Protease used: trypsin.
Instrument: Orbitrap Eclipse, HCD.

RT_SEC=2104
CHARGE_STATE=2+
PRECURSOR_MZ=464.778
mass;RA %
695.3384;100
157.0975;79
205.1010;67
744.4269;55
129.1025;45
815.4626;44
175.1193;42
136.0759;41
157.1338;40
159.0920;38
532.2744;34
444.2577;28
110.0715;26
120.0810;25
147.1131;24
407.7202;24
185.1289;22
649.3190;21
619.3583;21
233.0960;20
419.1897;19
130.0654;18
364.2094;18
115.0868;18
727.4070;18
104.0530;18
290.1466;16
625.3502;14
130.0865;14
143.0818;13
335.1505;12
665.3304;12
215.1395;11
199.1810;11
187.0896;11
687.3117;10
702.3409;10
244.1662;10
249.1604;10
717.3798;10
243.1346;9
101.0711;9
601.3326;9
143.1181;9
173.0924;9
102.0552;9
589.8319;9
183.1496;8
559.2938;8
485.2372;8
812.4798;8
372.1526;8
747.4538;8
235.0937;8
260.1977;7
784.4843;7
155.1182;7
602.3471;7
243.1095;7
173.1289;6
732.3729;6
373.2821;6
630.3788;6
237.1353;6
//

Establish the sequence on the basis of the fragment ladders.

The precursor has m/z 464.778 and charge 2+, which gives a neutral mass of 927.541 Da.

y series (read from the C-terminus; start 19.018, water plus a proton):
y1 147.1131: +128.0953 = K
y2 260.1977: +113.0846 = L/I
y3 373.2821: +113.0844 = L/I
y5 630.3788: +257.0967 = a gap (could be A + W, or C(+57.02) + P, or E + Q, in either order)
y6 744.4269: +114.0481 = N
y7 815.4626: +71.0357 = A
Last y -> MH+ (whole peptide): 113.09 = L/I

Sequence with mass gaps: LAN[257.0967]LLK. L stands for leucine or isoleucine, which have the same mass.

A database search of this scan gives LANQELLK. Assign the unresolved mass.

QE weighs 257.101, for the gap of 257.0967.
The whole peptide comes to 927.539 Da, against 927.541 measured.

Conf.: secure
Marked peaks:
- y1, 147.1131
- y2, 260.1977
- y3, 373.2821
- y5, 630.3788
- y6, 744.4269
- y7, 815.4626
- b2, 185.1289
- y1-H2O, 129.1025
- y1-NH3, 130.0865
- y6-NH3, 727.4070
- a2, 157.1338
- int NQE, 372.1526
- int NQEL, 485.2372
- imm(Q), 101.0711
- imm(E), 102.0552